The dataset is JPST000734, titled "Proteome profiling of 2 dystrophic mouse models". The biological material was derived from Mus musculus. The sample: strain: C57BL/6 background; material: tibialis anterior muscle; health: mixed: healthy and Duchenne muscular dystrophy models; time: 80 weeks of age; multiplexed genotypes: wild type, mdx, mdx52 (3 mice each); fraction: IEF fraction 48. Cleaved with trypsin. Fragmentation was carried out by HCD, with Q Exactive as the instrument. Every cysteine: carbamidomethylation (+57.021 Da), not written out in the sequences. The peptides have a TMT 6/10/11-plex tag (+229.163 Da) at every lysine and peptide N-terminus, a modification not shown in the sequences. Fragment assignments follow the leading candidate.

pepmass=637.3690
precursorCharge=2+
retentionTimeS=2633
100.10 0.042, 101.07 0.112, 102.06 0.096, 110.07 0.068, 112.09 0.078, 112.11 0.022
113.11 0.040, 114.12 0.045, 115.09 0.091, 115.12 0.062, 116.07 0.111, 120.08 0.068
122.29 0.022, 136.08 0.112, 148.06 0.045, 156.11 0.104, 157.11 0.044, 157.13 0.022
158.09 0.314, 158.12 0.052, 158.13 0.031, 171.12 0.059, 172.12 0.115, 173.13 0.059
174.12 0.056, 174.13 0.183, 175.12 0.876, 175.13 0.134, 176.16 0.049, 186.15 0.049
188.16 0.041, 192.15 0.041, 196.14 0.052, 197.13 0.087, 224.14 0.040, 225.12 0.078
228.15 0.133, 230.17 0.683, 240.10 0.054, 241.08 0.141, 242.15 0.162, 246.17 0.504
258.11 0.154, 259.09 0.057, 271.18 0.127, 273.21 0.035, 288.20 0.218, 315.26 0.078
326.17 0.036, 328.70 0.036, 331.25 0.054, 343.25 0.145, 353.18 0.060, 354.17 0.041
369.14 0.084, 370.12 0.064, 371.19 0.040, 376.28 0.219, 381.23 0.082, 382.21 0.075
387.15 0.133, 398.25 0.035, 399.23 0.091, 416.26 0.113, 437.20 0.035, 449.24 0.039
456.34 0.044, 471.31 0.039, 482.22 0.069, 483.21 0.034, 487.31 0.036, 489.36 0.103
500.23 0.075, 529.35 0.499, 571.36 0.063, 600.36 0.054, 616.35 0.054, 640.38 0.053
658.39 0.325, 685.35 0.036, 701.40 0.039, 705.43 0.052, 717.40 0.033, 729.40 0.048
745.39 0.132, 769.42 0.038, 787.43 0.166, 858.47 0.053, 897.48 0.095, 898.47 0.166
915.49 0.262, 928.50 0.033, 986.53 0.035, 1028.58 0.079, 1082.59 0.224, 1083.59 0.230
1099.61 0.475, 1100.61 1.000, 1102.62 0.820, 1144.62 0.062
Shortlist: not identified
Measured neutral mass: 1272.723 Da